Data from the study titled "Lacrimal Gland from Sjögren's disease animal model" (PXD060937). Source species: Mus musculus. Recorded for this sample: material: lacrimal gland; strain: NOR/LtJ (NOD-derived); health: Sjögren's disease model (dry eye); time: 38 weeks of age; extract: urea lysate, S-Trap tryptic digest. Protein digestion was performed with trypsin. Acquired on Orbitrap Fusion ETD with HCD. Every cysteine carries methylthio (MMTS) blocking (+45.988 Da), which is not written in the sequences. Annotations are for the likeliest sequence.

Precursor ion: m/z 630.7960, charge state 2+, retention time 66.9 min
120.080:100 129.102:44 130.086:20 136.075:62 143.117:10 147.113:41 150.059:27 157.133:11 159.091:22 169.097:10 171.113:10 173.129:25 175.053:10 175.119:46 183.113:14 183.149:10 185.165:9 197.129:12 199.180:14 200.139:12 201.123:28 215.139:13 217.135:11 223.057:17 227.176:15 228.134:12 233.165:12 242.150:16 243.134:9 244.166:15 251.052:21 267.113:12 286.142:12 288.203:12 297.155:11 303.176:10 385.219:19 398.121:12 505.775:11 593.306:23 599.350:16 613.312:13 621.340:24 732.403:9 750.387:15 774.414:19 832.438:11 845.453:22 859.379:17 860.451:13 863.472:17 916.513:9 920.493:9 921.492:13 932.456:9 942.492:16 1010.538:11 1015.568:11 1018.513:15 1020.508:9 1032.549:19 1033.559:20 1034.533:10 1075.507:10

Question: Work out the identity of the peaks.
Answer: imm F = 120.08, y(1)-H2O = 129.10, y(1) = 147.11, y(5) = 621.34, y(7)-H2O = 845.45, b(2) = 251.05, y(1)-NH3 = 130.09, y(3) = 385.22, a(2) = 223.06, y(7) = 863.47, y(6) = 750.39, b(3) = 398.12, y(8)^2+ = 505.78, y(8) = 1010.54

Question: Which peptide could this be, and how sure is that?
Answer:
* TCFLEHVTHK, 0.99

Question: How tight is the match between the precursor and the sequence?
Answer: Error in ppm: -1.3 (calculated m/z 630.7968).